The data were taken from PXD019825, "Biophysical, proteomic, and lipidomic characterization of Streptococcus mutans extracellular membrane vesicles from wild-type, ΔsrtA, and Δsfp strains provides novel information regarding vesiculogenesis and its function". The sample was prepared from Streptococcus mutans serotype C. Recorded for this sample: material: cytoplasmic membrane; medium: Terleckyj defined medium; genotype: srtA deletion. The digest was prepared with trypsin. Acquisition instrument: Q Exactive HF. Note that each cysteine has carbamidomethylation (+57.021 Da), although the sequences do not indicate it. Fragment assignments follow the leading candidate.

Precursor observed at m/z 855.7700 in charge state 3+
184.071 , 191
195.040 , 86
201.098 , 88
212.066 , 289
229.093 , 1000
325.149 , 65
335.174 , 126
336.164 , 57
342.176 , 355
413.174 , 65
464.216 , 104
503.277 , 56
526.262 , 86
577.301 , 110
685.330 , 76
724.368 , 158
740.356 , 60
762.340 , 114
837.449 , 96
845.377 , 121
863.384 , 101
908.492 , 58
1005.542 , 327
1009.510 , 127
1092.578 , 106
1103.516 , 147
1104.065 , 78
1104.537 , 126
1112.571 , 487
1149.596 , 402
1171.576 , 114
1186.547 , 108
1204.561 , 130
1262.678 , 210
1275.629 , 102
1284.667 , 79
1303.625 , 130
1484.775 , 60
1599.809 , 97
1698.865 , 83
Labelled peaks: y3+ at 335.17 | y4+ at 464.22 | y5+ at 577.30 | y6+ at 724.37 | y7+ at 837.45 | y8+ at 908.49 | y9+ at 1005.54 | y9++ at 503.28 | y10+ at 1092.58 | y11+ at 1149.60 | y12+ at 1262.68 | y15+ at 1599.81 | y16+ at 1698.87 | y21++ at 1112.57 | b2+ at 229.09 | b3+ at 342.18 | b5+ at 526.26 | b10+ at 1103.52 | b11+ at 1204.56 | b12+ at 1303.63 | b2-NH3+ at 212.07 | b3-NH3+ at 325.15 | b11-H2O+ at 1186.55 | a2+ at 201.10 | a12+ at 1275.63 | int. PSNN at 413.17
What it could be:
  NNIPSNNLVDTVIGSPALFLEGMK plus a sodium ion in place of a proton (+21.982 Da), site not determined	strong
Protein's organism: Streptococcus mutans
Observed mass: 2564.288 Da